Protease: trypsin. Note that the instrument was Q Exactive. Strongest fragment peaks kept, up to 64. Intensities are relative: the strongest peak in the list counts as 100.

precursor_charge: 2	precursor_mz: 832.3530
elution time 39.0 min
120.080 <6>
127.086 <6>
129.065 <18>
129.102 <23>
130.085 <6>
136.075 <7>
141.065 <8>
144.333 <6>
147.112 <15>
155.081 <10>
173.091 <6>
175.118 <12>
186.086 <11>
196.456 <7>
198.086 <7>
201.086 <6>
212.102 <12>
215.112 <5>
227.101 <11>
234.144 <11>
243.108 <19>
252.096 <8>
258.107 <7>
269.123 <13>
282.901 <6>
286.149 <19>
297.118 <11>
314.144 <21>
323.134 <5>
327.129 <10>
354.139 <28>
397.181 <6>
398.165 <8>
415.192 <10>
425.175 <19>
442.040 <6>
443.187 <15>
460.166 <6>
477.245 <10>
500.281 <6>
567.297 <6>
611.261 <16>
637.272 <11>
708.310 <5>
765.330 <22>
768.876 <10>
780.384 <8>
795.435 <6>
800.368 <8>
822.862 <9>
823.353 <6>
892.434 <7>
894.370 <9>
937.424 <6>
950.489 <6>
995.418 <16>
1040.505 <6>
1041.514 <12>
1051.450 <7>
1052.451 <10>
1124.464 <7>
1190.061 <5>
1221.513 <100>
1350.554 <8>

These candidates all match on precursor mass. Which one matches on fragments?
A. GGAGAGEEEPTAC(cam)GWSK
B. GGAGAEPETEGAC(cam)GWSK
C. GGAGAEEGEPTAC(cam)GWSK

Select B (GGAGAEPETEGAC(cam)GWSK).

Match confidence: 0.99
What each peak is:
147.112: y1
234.144: y2
477.245: y4
637.272: y5
708.310: y6
765.330: y7
894.370: y8
995.418: y9
1124.464: y10
1221.513: y11
611.261: y11^2
1350.554: y12
186.086: b3
243.108: b4
314.144: b5
443.187: b6
129.102: y1-18
130.085: y1-17
425.175: b6-18
215.112: a4
286.149: a5
415.192: a6
823.353: p-18^2
129.065: GA internal
173.091: AE-28 internal
201.086: AE internal
227.101: EP internal
258.107: GAE internal